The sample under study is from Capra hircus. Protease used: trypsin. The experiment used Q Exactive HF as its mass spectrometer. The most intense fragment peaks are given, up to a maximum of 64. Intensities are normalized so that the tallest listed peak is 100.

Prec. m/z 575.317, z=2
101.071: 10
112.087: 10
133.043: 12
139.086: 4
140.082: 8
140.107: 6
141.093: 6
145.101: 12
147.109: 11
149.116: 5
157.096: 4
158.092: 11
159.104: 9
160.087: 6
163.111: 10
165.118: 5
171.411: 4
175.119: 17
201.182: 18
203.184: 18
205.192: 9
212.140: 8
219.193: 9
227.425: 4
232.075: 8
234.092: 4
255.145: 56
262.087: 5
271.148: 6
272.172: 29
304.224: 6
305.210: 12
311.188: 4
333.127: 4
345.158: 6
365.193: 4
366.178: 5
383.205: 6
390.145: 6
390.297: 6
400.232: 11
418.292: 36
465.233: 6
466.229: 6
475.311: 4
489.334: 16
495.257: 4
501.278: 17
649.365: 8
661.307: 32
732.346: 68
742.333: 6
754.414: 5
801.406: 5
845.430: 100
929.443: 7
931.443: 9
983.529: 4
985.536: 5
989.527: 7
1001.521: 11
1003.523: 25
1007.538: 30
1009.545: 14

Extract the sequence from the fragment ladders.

The precursor at m/z 575.317, charge 2+, has a neutral mass of 1148.619 Da.

y series read C-terminus first; origin at water plus a proton (19.018):
y1 175.119: +156.101 = R
y2 272.172: +97.053 = P
y3 400.232: +128.060 = Q
y4 501.278: +101.046 = T
y5 661.307: +160.029 = C(+57.02)
y6 732.346: +71.039 = A
Mass difference, last y ion to MH+: 417.28 = L/I with the terminal +304.21

b series, N-terminal end first, starting from the mass of a proton (1.007):
b2 489.334: +488.327 = a gap that fits A + L/I, after taking off the terminal +304.21 (order open)
b3 649.365: +160.031 = C(+57.02)

The peptide that matches is (itraq8)-IAC(cam)TQPR, with a calculated mass of 1148.628 Da. The steps do not tell L from I, so the letters chosen there are not shown by the ladders.

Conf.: 99%
Assigned peaks:
101.071 Imm-Q
112.087 Imm-R-NH3
133.043 Imm-C(cam)
158.092 y1-NH3
175.119 y1
255.145 y2-NH3
272.172 y2
383.205 y3-NH3
390.145 internal C(cam)TQ
400.232 y3
489.334 b2
501.278 y4
649.365 b3
661.307 y5
732.346 y6